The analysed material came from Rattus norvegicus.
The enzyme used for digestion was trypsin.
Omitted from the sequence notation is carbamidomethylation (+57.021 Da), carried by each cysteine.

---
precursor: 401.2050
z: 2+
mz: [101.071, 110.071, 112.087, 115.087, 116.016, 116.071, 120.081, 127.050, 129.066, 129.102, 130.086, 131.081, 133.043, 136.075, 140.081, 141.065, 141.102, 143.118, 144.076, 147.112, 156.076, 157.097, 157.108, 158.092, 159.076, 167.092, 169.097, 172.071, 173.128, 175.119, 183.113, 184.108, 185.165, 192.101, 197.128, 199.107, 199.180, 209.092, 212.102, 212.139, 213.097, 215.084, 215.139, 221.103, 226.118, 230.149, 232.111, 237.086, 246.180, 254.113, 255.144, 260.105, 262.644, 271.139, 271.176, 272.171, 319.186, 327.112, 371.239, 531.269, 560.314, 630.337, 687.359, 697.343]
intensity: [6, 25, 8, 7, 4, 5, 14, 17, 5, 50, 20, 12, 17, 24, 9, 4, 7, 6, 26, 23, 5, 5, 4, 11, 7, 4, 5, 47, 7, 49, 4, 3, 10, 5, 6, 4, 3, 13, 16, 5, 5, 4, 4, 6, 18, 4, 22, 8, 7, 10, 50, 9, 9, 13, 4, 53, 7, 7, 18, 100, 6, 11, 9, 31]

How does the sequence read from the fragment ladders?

Taking the precursor at m/z 401.2050 with its charge of 2+, we get a neutral mass of 800.395 Da.

y series, C-terminal end first, starting from the mass of water plus a proton (19.018):
y1 175.119: +156.101 = R
y2 272.171: +97.052 = P
y3 371.239: +99.068 = V
y4 531.269: +160.030 = C(+57.02)
y5 630.337: +99.068 = V
y6 687.359: +57.022 = G
Taking the last y ion from MH+ leaves 114.04 = N

The b series goes from the N-terminus, and its starting value is a proton (1.007):
b2 172.071: +171.064 = a gap (could be G + N, in either order)
b3 271.139: +99.068 = V

The spectrum matches NGVCVPR, whose calculated mass is 800.396 Da.

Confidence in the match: secure
Identified fragments: 112.087 immonium R-NH3 | 129.102 int. GV-CO | 133.043 immonium C(cam) | 144.076 a2 | 157.097 int. GV | 157.108 y1-H2O | 158.092 y1-NH3 | 172.071 b2 | 175.119 y1 | 197.128 int. VP | 232.111 int. VC-CO | 254.113 b3-NH3 | 255.144 y2-NH3 | 260.105 int. VC | 271.139 b3 | 272.171 y2 | 371.239 y3 | 531.269 y4 | 630.337 y5 | 687.359 y6